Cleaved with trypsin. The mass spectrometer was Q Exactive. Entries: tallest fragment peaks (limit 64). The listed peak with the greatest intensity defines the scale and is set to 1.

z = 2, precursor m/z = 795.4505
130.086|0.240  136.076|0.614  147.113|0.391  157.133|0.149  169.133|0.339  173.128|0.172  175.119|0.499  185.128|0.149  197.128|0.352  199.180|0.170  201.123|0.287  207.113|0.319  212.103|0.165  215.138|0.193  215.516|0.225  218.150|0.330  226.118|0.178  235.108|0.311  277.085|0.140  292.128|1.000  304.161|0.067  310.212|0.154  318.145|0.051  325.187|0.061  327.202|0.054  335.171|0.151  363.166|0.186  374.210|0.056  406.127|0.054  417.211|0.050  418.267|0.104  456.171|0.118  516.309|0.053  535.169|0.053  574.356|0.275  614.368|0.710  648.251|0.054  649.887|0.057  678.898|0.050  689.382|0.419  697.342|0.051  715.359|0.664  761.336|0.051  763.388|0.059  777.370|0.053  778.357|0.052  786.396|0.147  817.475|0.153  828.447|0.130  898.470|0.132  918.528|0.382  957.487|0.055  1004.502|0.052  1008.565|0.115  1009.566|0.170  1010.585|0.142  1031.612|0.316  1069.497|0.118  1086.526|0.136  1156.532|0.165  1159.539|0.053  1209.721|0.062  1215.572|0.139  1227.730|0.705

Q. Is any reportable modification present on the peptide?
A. No modifications to list.

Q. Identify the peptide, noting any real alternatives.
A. SFGAPVITKDGVTVAK (confidence 0.99)

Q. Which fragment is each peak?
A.
292.128  b3
614.368  y12 2+
1227.730  y12
689.382  y7
147.113  y1
918.528  y9
197.128  internal-PV
169.133  internal-PV-CO
218.150  y2
207.113  a2
1031.612  y10
235.108  b2
201.123  y2-NH3
574.356  y6
130.086  y1-NH3
215.138  internal-IT
363.166  b4
226.118  internal-GAP
310.212  internal-PVI
817.475  y8
335.171  a4
418.267  y4
1209.721  y12-H2O
325.187  internal-GAPV
649.887  y13 2+
516.309  y10 2+